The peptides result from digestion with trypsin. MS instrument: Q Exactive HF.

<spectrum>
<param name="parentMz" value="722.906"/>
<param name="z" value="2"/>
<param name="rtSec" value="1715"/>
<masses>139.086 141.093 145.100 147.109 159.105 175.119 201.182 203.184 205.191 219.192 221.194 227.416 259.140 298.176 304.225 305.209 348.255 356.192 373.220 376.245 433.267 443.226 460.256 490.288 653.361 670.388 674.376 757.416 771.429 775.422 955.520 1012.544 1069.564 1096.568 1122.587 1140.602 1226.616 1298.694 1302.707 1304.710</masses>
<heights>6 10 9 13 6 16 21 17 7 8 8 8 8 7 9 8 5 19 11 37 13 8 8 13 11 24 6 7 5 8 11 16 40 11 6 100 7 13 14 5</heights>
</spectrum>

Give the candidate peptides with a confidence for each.
#1 (+304.21)-AGGPSTPLSPTR: confident

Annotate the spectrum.
175.119 (y1), 373.220 (y3), 460.256 (y4), 670.388 (y6), 771.429 (y7), 955.520 (y9), 1012.544 (y10), 1069.564 (y11), 376.245 (b1), 433.267 (b2), 490.288 (b3), 674.376 (b5), 775.422 (b6), 259.140 (y2-NH3), 356.192 (y3-NH3), 443.226 (y4-NH3), 653.361 (y6-NH3), 757.416 (b6-H2O), 348.255 (a1), 298.176 (PLS internal)

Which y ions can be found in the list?
y1, y3, y4, y6, y7, y9, y10 and y11.

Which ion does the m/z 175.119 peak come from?
That's y1 at m/z 175.119, in other words the last residue (R), charge 1+.